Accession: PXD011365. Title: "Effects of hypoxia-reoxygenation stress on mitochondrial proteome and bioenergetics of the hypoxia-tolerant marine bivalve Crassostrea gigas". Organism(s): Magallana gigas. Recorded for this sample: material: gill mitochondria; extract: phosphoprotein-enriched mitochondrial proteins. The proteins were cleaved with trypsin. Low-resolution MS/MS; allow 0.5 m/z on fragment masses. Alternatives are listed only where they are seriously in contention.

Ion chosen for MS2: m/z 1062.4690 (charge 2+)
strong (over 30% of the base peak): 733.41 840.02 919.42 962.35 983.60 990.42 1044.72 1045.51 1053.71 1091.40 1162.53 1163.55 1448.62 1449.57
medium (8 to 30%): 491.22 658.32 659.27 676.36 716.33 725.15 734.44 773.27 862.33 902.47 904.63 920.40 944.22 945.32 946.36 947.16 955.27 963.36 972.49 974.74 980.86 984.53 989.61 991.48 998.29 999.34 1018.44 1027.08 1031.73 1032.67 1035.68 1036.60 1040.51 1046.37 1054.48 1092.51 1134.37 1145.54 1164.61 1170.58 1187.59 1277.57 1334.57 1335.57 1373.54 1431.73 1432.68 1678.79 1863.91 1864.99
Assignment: ASGTETENGDATAGENKTENK
Match confidence: confident, 99%
Mass error: -0.8 ppm
Share of listed intensity explained: 65%
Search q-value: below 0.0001
Taxon: Magallana gigas
Fragment assignments: 491.22: y4, 658.32: b7-H2O, 676.36: b7, 716.33: y6-NH3, 733.41: y6, 734.44: y6 isotope, 773.27: b8-NH3, 840.02: y16²⁺, 862.33: y7, 902.47: y8-NH3, 904.63: y17²⁺, 919.42: y8, 920.40: y8 isotope, 945.32: b10-NH3, 946.36: b10-NH3 isotope, 962.35: b10, 963.36: b10 isotope, 972.49: y9-H2O, 983.60: y19²⁺, 989.61: b20²⁺, 990.42: y9, 991.48: y9 isotope, 1027.08: y20²⁺, 1053.71: precursor-H2O²⁺, 1091.40: y10, 1092.51: y10 isotope, 1134.37: b12, 1145.54: y11-NH3, 1162.53: y11, 1163.55: y11 isotope, 1277.57: y12, 1334.57: y13, 1335.57: y13 isotope, 1373.54: b15-H2O, 1448.62: y14, 1449.57: y14 isotope, 1678.79: y16